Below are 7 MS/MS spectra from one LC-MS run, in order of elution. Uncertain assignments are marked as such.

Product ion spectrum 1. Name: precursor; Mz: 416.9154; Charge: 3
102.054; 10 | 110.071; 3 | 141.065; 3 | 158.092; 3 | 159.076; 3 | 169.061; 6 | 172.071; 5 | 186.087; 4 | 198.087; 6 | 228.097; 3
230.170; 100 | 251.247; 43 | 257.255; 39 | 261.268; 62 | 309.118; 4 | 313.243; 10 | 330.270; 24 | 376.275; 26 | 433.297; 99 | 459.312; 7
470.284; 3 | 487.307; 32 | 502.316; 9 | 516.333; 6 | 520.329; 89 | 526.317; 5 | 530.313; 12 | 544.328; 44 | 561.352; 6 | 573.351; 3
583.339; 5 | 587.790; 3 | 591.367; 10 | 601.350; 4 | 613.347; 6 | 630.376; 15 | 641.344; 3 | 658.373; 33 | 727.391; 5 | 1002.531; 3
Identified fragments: {"imm(E)": 102.054, "AS-H2O internal": 141.065, "NA-CO internal": 158.092, "AS internal": 159.076, "GN internal": 172.071, "NA internal": 186.087, "cleaved tag": 230.170, "a1": 330.270, "y1": 376.275, "y2": 433.297, "a2": 459.312, "b2-NH3": 470.284, "b2": 487.307, "y3-H2O": 502.316, "a3": 516.333, "y3": 520.329, "b3-H2O": 526.317, "b3": 544.328, "y4-H2O": 573.351, "y4": 591.367, "a4": 630.376, "b4-NH3": 641.344, "b4": 658.373}
Top candidate: K(+229.16)EGNASGK(+229.16) [probable, 85%]; (+229.16)-KEGNASGK(+229.16) [unlikely, 15%]
Too few site-determining ions to place the modification firmly.

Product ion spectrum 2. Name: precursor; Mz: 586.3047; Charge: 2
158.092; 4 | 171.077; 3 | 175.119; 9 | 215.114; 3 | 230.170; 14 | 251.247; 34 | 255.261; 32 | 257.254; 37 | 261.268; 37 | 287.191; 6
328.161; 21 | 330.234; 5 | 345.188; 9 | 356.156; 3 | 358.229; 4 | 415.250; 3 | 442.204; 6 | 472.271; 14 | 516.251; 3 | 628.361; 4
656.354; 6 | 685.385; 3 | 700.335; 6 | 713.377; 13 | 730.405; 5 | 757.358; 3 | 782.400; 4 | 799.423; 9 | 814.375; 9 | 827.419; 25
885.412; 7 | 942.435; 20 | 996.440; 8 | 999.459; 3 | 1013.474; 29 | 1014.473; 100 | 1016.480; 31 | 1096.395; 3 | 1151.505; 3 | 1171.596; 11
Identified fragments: {"y1-NH3": 158.092, "y1": 175.119, "y2-NH3": 215.114, "cleaved tag": 230.170, "b1": 287.191, "y3-NH3": 328.161, "a2": 330.234, "y3": 345.188, "PSGN internal": 356.156, "b2": 358.229, "b3": 415.250, "y4-NH3": 442.204, "b4": 472.271, "y5": 516.251, "a6": 628.361, "b6": 656.354, "a7": 685.385, "y7": 700.335, "b7": 713.377, "y8": 757.358, "a8": 799.423, "y9": 814.375, "b8": 827.419, "y10": 885.412, "precursor": 1171.596}
Top candidate: (+229.16)-GAGGPSGNP(+15.99)GR [likely, 75%]

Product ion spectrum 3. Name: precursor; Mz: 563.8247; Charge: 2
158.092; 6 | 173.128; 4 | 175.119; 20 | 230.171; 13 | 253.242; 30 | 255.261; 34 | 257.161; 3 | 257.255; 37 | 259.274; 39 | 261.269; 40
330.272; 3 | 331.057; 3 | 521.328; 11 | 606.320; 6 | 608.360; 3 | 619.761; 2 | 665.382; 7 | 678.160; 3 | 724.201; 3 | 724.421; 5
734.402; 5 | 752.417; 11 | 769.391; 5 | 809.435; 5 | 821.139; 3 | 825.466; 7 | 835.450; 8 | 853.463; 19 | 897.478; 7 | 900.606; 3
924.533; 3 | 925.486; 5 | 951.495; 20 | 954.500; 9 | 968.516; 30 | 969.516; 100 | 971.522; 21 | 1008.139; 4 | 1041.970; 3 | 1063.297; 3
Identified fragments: {"y1-NH3": 158.092, "y1": 175.119, "cleaved tag": 230.171, "y2-NH3": 257.161, "a1": 330.272, "b2": 521.328, "y6": 606.320, "b3": 608.360, "b4": 665.382, "a5": 724.421, "b5-H2O": 734.402, "b5": 752.417, "y7": 769.391, "a6": 825.466, "b6-H2O": 835.450, "b6": 853.463}
Top candidate: K(+229.16)YSGSTVR [possible, 55%]; (+229.16)-KYSGSTVR [unlikely, 35%]
Too few site-determining ions to place the modification firmly.

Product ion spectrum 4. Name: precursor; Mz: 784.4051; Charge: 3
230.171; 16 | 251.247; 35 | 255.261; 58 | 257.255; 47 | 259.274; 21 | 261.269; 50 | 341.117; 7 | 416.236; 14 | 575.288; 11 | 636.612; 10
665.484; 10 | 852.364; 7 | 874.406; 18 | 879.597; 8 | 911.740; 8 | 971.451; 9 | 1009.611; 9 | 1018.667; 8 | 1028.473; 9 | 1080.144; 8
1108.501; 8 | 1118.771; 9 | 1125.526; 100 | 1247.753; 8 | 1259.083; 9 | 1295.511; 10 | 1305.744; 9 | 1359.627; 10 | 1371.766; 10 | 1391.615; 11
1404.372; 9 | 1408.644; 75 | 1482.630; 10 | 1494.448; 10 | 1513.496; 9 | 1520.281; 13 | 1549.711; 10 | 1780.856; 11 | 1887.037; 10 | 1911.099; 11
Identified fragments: {"cleaved tag": 230.171, "b2": 416.236, "y6": 575.288, "y9": 874.406, "y10": 971.451, "y11": 1028.473, "y12-NH3": 1108.501, "y12": 1125.526, "y15-NH3": 1391.615, "y15": 1408.644}
Top candidate: (+229.16)-GEP(+15.99)GK(+229.16)PGEPGPP(+15.99)GEAGNTGR [possible, 40%]

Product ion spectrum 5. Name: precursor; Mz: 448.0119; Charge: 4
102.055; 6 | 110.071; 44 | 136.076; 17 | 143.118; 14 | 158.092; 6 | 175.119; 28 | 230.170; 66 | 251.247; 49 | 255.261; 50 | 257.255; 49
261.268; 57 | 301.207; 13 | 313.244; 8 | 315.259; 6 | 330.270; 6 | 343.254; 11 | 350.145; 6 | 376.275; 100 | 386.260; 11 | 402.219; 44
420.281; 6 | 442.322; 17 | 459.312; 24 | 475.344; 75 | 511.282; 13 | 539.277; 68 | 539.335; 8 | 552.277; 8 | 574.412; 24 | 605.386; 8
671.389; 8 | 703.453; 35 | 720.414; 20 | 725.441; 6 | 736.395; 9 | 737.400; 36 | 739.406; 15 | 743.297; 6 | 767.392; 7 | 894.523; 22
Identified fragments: {"imm(E)": 102.055, "imm(H)": 110.071, "imm(Y)": 136.076, "cleaved tag": 230.170, "PDH internal": 350.145, "y1": 376.275, "b2": 459.312, "y2": 475.344, "b3-NH3": 539.335, "b4": 671.389, "PDHTYE internal": 743.297}
Top candidate: TK(+229.16)PDHTYEIVK(+229.16) [likely, 80%]

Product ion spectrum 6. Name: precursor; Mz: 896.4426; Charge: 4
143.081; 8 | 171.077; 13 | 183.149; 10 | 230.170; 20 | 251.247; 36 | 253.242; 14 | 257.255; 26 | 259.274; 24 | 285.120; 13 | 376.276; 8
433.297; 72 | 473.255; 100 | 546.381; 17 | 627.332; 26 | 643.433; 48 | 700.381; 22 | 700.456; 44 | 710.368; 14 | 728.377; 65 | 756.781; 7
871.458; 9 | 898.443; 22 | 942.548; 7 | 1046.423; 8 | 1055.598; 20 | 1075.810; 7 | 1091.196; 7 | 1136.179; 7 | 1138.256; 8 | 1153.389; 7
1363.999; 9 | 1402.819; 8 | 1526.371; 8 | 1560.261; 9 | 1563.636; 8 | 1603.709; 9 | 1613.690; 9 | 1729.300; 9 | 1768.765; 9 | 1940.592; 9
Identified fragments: {"P(+15.99)G-CO internal": 143.081, "P(+15.99)G internal": 171.077, "cleaved tag": 230.170, "P(+15.99)GN internal": 285.120, "y1": 376.276, "y2": 433.297, "b3": 473.255, "y3": 546.381, "b5": 627.332, "y4": 643.433, "a6": 700.381, "y5": 700.456, "b6-H2O": 710.368, "b6": 728.377, "b8": 898.443, "y8": 942.548, "y9": 1055.598}
Top candidate: (+229.16)-AGDPGTP(+15.99)GPP(+15.99)GESGTQGERGEQGFP(+15.99)GNAGPIGK(+229.16) [unlikely, 35%]

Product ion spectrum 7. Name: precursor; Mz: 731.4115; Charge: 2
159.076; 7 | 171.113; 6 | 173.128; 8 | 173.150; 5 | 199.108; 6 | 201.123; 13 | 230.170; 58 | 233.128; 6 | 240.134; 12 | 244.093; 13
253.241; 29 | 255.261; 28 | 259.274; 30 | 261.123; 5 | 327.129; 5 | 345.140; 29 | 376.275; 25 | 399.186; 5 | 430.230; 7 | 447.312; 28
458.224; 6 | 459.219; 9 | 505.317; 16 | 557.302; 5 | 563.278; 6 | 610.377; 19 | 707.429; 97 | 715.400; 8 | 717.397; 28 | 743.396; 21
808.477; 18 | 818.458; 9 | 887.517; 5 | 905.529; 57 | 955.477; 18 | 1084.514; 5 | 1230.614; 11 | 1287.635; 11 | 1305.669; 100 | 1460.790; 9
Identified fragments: {"a2": 173.128, "b2": 201.123, "cleaved tag": 230.170, "b3-H2O": 240.134, "GAD internal": 244.093, "TGAD internal": 345.140, "y1": 376.275, "y2": 447.312, "y3": 610.377, "y4": 707.429, "y5": 808.477, "y6-H2O": 887.517, "y6": 905.529}
Top candidate: VTGADLPTPYAK(+229.16) [confident, 99%]

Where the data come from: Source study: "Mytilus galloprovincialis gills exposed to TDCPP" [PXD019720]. The sample was sourced from Mytilus galloprovincialis. Gill proteins extracted in urea/thiourea/CHAPS, pooled (4 gills), acetone-precipitated, reduced, alkylated, trypsin-digested, TMT6plex-labelled, high-pH reversed-phase fractionated (8 fractions); nanoLC-MS/MS on an LTQ Orbitrap Elite. The sample: run type: fraction series; material: gills; mixed conditions: control, solvent control (acetone) and TDCPP 10 µg/L at 7 and 28 days; extract: high pH reversed-phase peptide fraction; fraction: fraction 3. Protease for the digest: trypsin. Which instrument? LTQ Orbitrap Elite.